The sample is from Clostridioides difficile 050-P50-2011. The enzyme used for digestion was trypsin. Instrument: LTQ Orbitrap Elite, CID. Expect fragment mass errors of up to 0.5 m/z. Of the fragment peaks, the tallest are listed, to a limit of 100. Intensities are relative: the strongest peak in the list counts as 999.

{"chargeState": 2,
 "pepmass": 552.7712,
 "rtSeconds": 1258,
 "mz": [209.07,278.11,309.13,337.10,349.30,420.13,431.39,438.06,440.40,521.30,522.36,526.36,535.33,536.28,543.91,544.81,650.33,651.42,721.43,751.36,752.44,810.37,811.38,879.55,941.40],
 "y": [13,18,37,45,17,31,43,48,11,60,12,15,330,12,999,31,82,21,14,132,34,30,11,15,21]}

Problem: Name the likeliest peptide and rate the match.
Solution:
  QPGATETAAMK, 99%

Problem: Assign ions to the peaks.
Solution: 278.11 = y(2); 349.30 = y(3); 420.13 = y(4); 521.30 = y(5); 650.33 = y(6); 751.36 = y(7); 431.39 = y(9)-18^2; 209.07 = b(2)-17; 337.10 = b(4)-17; 438.06 = b(5)-17; 810.37 = b(9)-17; 941.40 = b(10)-17; 543.91 = parent-18^2; 522.36 = y(5) M+1; 651.42 = y(6) M+1; 752.44 = y(7) M+1; 811.38 = b(9)-17 M+1

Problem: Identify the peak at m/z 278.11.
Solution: The ion y(2) gives the peak at m/z 278.11; it corresponds to the last 2 residues (MK), charge 1+.

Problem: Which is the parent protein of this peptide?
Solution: Cell shape-determining protein (SAMEA1710456_00030, A0AAX3GVV4), residues 369 to 379; it is shared, with other genes numbering 4.

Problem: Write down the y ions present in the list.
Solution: y2, y3, y4, y5, y6 and y7.